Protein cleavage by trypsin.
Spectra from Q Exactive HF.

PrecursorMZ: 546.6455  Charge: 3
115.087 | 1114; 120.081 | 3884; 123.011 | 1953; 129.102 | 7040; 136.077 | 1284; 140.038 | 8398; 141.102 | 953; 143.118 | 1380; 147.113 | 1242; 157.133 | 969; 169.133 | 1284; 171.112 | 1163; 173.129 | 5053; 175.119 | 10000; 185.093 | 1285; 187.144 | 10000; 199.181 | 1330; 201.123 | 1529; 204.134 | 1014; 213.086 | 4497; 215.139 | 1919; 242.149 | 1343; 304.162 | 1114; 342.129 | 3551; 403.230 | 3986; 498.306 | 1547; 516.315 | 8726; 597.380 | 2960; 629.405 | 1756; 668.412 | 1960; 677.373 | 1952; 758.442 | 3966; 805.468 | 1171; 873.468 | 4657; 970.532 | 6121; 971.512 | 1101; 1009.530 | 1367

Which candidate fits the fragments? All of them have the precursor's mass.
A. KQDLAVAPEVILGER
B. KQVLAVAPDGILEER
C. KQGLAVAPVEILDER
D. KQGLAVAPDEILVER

D
Number of matched b and y ions: 2 for A, 2 for B, 7 for C and 12 for D.

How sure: 0.99
Peak assignments:
* 143.12 = int(GL-CO)
* 171.11 = int(GL)
* 175.12 = y1
* 185.09 = int(PD-CO)
* 213.09 = int(PD)
* 242.15 = int(GLA)
* 304.16 = y2
* 342.13 = int(PDE)
* 403.23 = y3
* 498.31 = b5
* 516.32 = y4
* 597.38 = b6
* 629.41 = y5
* 668.41 = b7
* 758.44 = y6
* 873.47 = y7
* 970.53 = y8
* 1009.53 = b10